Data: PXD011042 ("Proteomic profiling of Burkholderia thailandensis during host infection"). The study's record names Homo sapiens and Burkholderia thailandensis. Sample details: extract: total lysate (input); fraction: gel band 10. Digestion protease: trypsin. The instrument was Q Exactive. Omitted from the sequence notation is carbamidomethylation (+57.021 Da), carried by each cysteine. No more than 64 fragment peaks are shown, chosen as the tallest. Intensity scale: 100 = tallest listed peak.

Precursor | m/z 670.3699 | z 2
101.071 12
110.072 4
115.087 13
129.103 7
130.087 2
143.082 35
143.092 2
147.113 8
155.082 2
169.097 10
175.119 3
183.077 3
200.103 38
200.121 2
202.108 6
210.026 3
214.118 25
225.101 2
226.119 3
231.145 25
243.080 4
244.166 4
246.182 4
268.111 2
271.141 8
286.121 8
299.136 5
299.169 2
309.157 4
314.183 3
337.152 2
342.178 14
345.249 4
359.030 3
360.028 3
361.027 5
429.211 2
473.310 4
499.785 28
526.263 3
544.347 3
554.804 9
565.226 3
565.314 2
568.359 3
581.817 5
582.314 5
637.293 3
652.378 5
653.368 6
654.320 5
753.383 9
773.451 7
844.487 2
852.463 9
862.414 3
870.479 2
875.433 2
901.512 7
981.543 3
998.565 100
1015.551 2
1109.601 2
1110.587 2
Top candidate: AAAQPGATQAQVVK
ID confidence: secure, 99%
Could also be: none
Mods: none
Formula: C57H98N18O19
Monoisotopic mass: 1338.7256 Da
Matched intensity: 65%
Source protein: SmpA / OmlA family protein (C7S16_4669, A0AAW9CWC7)
Location: 46-59
Organism: Burkholderia thailandensis
Precursor neutral mass: 1338.725 Da
Assigned peaks: Q immonium (101.071) | a2 (115.087) | y1-H2O (129.103) | y1-NH3 (130.087) | b2 (143.082) | y1 (147.113) | PG internal (155.082) | AQ internal (200.103) | b3 (214.118) | QP internal (226.119) | y2 (246.182) | AAQ internal (271.141) | a4 (314.183) | b4 (342.178) | y3 (345.249) | TQAQ internal (429.211) | y4 (473.310) | y10^2+ (499.785) | PGATQA internal (526.263) | y5 (544.347) | y7 (773.451) | y8 (844.487) | y9 (901.512) | y10-NH3 (981.543) | y10 (998.565) | y11-NH3 (1109.601)